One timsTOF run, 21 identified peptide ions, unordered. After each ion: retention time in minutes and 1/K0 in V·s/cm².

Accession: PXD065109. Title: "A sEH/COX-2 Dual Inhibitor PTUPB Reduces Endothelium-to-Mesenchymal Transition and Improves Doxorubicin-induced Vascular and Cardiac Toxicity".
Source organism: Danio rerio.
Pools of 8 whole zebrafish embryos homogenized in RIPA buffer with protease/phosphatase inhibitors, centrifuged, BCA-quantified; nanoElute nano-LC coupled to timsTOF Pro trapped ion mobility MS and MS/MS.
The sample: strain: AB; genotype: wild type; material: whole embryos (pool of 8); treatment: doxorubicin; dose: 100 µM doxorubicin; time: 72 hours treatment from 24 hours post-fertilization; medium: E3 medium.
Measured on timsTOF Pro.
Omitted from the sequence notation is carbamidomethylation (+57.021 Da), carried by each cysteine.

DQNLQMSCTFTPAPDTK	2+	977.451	55.9	1.101
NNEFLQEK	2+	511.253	26.7	0.809
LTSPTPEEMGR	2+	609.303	56.3	0.860
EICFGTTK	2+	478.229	29.0	0.781
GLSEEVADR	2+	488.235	24.7	0.794
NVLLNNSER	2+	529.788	26.5	0.844
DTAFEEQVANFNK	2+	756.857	59.4	0.976
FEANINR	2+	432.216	24.8	0.756
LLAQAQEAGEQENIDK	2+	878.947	56.0	1.046
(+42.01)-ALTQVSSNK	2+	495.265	35.9	0.798
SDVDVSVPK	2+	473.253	55.6	0.769
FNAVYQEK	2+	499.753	26.0	0.809
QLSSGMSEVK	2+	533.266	24.9	0.828
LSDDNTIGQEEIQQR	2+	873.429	54.6	1.039
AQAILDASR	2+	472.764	26.1	0.791
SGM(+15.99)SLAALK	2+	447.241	27.6	0.764
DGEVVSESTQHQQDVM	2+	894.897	54.2	1.042
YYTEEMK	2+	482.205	23.4	0.828
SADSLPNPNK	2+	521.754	23.3	0.806
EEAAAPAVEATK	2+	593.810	54.1	0.875
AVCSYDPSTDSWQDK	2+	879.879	55.6	1.040